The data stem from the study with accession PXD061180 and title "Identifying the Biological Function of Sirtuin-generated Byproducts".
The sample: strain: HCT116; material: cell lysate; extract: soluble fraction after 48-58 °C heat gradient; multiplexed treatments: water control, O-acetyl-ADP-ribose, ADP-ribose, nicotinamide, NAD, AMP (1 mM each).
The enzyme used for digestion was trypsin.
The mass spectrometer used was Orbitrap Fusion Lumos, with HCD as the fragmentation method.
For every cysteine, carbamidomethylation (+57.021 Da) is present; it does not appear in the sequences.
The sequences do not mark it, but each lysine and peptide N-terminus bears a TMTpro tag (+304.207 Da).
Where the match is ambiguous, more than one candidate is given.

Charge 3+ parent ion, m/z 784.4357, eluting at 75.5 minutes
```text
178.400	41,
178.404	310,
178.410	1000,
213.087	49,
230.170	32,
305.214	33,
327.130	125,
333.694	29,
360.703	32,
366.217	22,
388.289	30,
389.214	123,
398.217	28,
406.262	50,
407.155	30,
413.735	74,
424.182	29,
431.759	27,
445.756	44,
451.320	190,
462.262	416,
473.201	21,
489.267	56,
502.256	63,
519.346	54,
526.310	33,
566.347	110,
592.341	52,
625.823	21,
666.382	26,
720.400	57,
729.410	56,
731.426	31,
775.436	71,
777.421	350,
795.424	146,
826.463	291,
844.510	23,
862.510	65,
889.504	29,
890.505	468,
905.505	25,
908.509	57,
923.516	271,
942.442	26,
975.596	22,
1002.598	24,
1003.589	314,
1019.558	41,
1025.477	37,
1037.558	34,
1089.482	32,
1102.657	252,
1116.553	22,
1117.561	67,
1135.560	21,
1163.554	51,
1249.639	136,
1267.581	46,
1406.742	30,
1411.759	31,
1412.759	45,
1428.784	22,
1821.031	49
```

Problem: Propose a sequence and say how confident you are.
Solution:
* TWQGLIVPDNPPYDK	99%

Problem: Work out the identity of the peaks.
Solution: 213.087 is internal PD, 305.214 is cleaved tag, 327.130 is internal PDN, 406.262 is b1, 413.735 is y4 2+, 424.182 is internal PDNP, 451.320 is y1, 462.262 is y5 2+, 473.201 is internal PPYD, 566.347 is y2, 592.341 is b2, 720.400 is b3, 729.410 is y3, 777.421 is b4, 826.463 is y4, 862.510 is a5, 890.505 is b5, 905.505 is y5-H2O, 923.516 is y5, 975.596 is a6, 1003.589 is b6, 1019.558 is y6-H2O, 1037.558 is y6, 1102.657 is b7, 1135.560 is y7-NH3, 1249.639 is y8, 1411.759 is b10-NH3, 1412.759 is b10-NH3 13C, 1428.784 is b10

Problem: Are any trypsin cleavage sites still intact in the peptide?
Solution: The peptide contains none.

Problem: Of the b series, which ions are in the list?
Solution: b1, b2, b3, b4, b5, b6, b7 and b10.